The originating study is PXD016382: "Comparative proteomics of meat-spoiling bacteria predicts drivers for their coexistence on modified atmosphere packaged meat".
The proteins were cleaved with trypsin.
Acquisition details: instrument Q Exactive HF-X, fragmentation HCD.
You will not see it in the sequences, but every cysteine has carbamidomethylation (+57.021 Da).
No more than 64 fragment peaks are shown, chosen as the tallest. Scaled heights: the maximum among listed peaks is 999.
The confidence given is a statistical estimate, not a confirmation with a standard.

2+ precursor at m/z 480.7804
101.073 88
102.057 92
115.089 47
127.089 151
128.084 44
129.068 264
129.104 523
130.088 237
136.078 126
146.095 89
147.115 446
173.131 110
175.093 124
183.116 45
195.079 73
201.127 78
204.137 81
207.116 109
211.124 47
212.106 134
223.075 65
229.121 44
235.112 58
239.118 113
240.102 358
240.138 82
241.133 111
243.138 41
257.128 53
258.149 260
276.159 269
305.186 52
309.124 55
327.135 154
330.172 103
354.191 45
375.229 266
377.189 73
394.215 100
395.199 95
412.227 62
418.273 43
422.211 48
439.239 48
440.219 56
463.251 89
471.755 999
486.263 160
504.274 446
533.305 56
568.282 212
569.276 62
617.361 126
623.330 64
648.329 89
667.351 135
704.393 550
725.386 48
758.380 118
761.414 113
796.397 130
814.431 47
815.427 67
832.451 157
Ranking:
  KALN[Deamidated]DLTGK | very high
Mods: deamidation on N4 | Share of listed intensity explained: 24% | Cleavages seen: 8 of 8 | Protein match: Small ribosomal subunit protein uS3 (rpsC, A0A1D2KUI7) | Protein positions: 88-96 | Order not shown by the fragments: none
Marked peaks: 147.115 -> y(1), 204.137 -> y(2), 305.186 -> y(3), 418.273 -> y(4), 533.305 -> y(5), 648.329 -> y(6), 761.414 -> y(7), 832.451 -> y(8), 129.104 -> y(1)-H2O, 130.088 -> y(1)-NH3, 201.127 -> y(4)-NH3++, 258.149 -> y(5)-H2O++, 815.427 -> y(8)-NH3, 183.116 -> b(2)-NH3